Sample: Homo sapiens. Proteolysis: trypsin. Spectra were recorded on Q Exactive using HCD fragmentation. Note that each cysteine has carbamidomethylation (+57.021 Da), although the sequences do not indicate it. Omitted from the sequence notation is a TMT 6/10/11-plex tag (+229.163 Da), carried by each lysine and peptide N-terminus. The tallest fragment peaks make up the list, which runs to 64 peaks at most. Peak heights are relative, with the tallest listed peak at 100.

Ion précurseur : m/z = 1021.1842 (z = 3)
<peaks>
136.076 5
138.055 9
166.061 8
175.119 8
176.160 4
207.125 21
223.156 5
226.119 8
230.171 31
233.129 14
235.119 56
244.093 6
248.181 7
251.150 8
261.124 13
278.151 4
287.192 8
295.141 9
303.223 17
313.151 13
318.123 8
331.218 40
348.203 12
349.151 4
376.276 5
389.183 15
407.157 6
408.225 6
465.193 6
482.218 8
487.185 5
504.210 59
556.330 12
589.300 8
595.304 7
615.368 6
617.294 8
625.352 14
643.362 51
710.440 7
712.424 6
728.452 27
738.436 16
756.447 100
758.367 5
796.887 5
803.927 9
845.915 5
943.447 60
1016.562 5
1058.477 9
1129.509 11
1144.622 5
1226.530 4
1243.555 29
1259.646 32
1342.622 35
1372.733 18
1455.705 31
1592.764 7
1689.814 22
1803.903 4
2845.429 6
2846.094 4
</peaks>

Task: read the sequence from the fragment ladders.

For the precursor at m/z 1021.1842 in charge state 3+, the neutral mass is 3060.531 Da.

y ions in order from the C-terminus, measured from water plus a proton (19.018):
y1 175.119: +156.101 = R
y3 482.218: +307.099 = a gap, perhaps C(+57.02) + F
y4 595.304: +113.086 = L/I
y5 758.367: +163.063 = Y
y7 943.447: +185.080 = a gap, perhaps A + N, or G + Q
y8 1058.477: +115.030 = D
y9 1129.509: +71.032 = A
y10 1243.555: +114.046 = N
y11 1342.622: +99.067 = V
y12 1455.705: +113.083 = L/I
y13 1592.764: +137.059 = H
y14 1689.814: +97.050 = P
The gap from the last y ion to the whole peptide (MH+) is 1371.72, which corresponds to a stretch of undetermined residues

With a proton (1.007) as the starting point, the b ladder from the N-terminus reads:
b1 331.218: +330.211 = T with the terminal +229.16
b3 556.330: +225.112 = a gap, perhaps P + Q
b4 643.362: +87.032 = S
b5 756.447: +113.085 = L/I
b7 1016.562: +260.115 = a gap, perhaps L/I + M(+15.99), or P + Y
b8 1144.622: +128.060 = Q
b9 1259.646: +115.024 = D
b10 1372.733: +113.087 = L/I

Reading, N- to C-terminus: T<225.112>SL<260.115>QDLPHLVNAD<185.080>YL<307.099>R (unresolved stretches are given as masses). Leu and Ile weigh the same, so both are written L.

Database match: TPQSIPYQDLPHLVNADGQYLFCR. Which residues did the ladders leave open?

225.112 = PQ (calculated 225.111)
260.115 = PY (calculated 260.116)
185.080 = GQ (calculated 185.080)
307.099 = FC(cam) (calculated 307.099)
Total: 3060.533 Da calculated, 3060.531 Da from the precursor.

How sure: 99%
Peaks accounted for: {"y1": 175.119, "y3": 482.218, "y4": 595.304, "y5": 758.367, "y7": 943.447, "y8": 1058.477, "y9": 1129.509, "y10": 1243.555, "y11": 1342.622, "y12": 1455.705, "y13": 1592.764, "y13^2": 796.887, "y14": 1689.814, "b1": 331.218, "b3": 556.330, "b4": 643.362, "b5": 756.447, "b7": 1016.562, "b8": 1144.622, "b9": 1259.646, "b10": 1372.733, "b12^2": 803.927, "y2-NH3": 318.123, "y3-NH3": 465.193, "y10-NH3": 1226.530, "b4-H2O": 625.352, "b5-H2O": 738.436, "a1": 303.223, "a4": 615.368, "a5": 728.452, "int. PH-CO": 207.125, "int. HL-CO": 223.156, "int. PQ": 226.119, "int. PY-CO": 233.129, "int. PH": 235.119, "int. QD": 244.093, "int. HL": 251.150, "int. PY": 261.124, "int. PQS-H2O": 295.141, "int. PQS": 313.151, "int. LPH": 348.203, "int. GQY": 349.151, "int. PYQ": 389.183, "int. YQD": 407.157, "int. PYQD": 504.210, "int. PYQDL": 617.294, "Y immonium": 136.076, "tag ion": 230.171}